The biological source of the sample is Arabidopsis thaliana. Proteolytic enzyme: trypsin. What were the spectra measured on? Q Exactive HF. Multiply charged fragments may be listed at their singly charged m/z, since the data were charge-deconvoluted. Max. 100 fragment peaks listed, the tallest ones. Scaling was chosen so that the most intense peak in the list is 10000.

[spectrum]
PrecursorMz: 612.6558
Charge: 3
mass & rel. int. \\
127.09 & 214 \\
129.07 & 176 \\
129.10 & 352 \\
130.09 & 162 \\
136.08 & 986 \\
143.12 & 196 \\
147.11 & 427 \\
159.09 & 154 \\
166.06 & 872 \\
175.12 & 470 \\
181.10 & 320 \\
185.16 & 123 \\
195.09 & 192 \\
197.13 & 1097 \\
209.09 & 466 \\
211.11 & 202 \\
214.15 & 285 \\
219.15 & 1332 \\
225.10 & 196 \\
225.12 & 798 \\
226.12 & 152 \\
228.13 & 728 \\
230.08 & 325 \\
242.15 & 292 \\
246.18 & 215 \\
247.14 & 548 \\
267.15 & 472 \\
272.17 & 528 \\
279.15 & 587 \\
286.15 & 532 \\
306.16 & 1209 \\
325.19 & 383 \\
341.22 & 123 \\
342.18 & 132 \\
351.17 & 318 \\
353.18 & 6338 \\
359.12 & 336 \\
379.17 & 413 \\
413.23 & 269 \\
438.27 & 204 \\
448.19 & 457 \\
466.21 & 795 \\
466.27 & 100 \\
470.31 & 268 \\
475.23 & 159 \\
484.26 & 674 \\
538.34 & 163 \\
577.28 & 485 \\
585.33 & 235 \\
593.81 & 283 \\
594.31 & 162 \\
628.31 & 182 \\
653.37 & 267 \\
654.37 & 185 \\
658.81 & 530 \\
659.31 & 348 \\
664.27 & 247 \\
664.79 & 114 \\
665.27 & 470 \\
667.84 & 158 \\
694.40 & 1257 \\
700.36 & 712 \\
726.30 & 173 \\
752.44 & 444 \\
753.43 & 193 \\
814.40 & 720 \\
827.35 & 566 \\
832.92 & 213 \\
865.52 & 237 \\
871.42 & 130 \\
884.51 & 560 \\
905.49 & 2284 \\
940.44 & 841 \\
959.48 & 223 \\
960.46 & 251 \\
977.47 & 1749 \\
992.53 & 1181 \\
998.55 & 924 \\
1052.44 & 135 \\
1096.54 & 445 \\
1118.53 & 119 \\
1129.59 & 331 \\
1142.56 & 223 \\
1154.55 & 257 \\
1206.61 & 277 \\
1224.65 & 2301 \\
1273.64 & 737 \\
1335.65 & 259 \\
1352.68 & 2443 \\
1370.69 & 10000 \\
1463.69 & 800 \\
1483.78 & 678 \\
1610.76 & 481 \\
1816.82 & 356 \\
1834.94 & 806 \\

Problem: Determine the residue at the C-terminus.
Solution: Residue: arginine (R).

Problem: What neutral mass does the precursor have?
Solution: Multiplying (m/z − 1.00728) by 3 gives a neutral mass of 1834.946 Da.

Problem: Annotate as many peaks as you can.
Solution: 175.12 is y1+ +R, 413.23 is y3+ +HT, 484.26 is y4+ +A, 694.40 is y6+ +PL, 905.49 is y8+ +PN, 992.53 is y9+ +S, 1129.59 is y10+ +H, 593.81 is y11++ +G, 1273.64 is y12+ +S, 1370.69 is y13+ +P, 1483.78 is y14+ +I, 225.12 is b2+ +[-17.0265]-QI, 353.18 is b3+ +Q, 466.27 is b4+ +I, 1142.56 is b11+, 628.31 is y12-H2O++, 667.84 is b13-H2O++, 197.13 is a2+, 325.19 is a3+, 438.27 is a4+, 195.09 is int GH, 214.15 is int IQ-CO, 225.10 is int HS, 242.15 is int IQ, 379.17 is int PSGH, 466.21 is int PSGHS

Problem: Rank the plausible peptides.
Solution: [-17.0265]-QIQIPSGHSPNPLAHTR 0.99

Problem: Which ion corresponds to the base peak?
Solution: The annotation at m/z 1370.69 is y13+, which stands for the last 13 residues (PSGHSPNPLAHTR), charge 1+.

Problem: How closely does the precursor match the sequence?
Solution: Taking 612.6552 as the calculated m/z, the error equals +0.9 ppm.

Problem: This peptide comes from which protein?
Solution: Topless-related protein 4 (TPR4, Q27GK7), residues 968 to 984; the same sequence is also encoded elsewhere (other genes: 2).

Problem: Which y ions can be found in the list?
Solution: y1, y3, y4, y6, y8, y9, y10, y11, y12, y13 and y14.